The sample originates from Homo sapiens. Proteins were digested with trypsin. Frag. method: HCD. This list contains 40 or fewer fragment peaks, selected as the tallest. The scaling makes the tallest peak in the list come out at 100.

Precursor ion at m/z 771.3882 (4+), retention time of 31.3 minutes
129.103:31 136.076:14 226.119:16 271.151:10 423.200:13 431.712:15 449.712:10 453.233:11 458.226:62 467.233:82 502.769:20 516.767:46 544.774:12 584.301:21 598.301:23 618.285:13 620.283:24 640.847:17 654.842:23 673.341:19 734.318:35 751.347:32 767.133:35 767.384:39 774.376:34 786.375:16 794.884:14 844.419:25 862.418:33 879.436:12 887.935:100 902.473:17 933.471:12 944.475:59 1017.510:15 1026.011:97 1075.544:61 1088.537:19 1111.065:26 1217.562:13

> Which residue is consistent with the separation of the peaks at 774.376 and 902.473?
The difference is 128.097, which corresponds to lysine (K), residue mass 128.095.

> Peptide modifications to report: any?
No reportable modification.

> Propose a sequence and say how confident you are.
{"NREGYNKAVYISVQDKEGEKGVNNGGEK": 0.99}

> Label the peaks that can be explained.
  887.935 y17++
  1026.011 y19++
  467.233 b8++
  458.226 b8-H2O++
  1075.544 y20++
  944.475 y18++
  516.767 b9++
  767.384 precursor-NH3++++ 13C
  734.318 b6
  767.133 precursor-NH3++++
  774.376 y8
  862.418 b7
  129.103 y1-H2O
  1111.065 y21++
  844.419 y16++
  620.283 b5
  598.301 b10++
  654.842 b11++
  1088.537 y11
  673.341 y13++
  902.473 y9
  786.375 y15-NH3++
  431.712 b7++
  1017.510 b18-H2O++
  794.884 y15++
  136.076 immonium Y
  423.200 b7-NH3++
  618.285 y6
  544.774 y11++
  271.151 b2

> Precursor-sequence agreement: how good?
Referenced to the computed m/z of 771.3852, the error is +3.9 ppm.

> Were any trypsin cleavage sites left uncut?
The sequence shows 4: after R2, K7, K16 and K20.

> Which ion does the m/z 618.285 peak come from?
It is y6 at m/z 618.285: the last 6 residues (NNGGEK), charge 1+.

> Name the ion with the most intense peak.
m/z: 887.935 | Ion: y17++ | Description: the last 17 residues (SVQDKEGEKGVNNGGEK), charge 2+